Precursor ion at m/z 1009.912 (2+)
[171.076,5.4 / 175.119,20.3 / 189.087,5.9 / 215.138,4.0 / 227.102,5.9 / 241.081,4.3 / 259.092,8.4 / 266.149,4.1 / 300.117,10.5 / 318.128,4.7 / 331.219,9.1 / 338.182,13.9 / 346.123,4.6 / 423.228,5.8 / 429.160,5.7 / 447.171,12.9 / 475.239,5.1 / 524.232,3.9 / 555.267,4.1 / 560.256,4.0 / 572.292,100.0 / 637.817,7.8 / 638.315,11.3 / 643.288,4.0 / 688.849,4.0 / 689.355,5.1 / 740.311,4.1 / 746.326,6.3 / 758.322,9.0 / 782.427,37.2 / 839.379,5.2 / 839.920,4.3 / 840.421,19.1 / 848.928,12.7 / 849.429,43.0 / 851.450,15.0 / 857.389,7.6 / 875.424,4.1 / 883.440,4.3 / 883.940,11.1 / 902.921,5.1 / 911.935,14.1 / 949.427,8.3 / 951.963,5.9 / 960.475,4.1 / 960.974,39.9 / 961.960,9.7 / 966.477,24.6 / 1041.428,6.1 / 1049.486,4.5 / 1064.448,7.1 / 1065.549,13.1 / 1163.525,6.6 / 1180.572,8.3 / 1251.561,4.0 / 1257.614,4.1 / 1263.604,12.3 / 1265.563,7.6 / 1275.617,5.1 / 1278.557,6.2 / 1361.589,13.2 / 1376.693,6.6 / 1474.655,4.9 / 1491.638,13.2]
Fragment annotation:
175.12,y_1 +R
338.18,y_2 +Y
475.24,y_3 +H
572.29,y_4 +P
782.43,y_6 +PL
949.43,y_7 +S[Phospho]
1064.45,y_8 +D
1163.53,y_9 +V
1278.56,y_10 +D
189.09,b_2 +TS
318.13,b_3 +E
447.17,b_4 +E
560.26,b_5 +L
555.27,y_4-NH3
851.45,y_7-H3PO4
966.48,y_8-H3PO4
1065.55,y_9-H3PO4
1180.57,y_10-H3PO4
1361.59,y_11-H3PO4
171.08,b_2-H2O
300.12,b_3-H2O
429.16,b_4-H2O
643.29,b_6-H3PO4
758.32,b_7-H3PO4
857.39,b_8-H3PO4
241.08,int EE-H2O
259.09,int EE
346.12,int SEE
Candidates, best first:
* TSEELT[Phospho]DVDS[Phospho]PLPHYR (99%)
Modified residues: phosphorylation on T6 and phosphorylation on S10
Elemental formula: C80H125N21O36P2
Theoretical neutral mass: 2017.8071 Da
Neutral mass: 2017.809 Da
Stretches of unproven order: T1-S2, P11-L12

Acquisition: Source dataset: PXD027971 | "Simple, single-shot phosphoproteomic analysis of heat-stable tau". The study's record names Macaca mulatta and Rattus norvegicus. Experimental condition: material: dorsolateral prefrontal cortex; time: 28.6 years of age; age group: aged; extract: heat-stable fraction, TiO2 phosphopeptide enrichment. Peptides were generated by digestion with trypsin. Measurements were performed with Q Exactive as the instrument.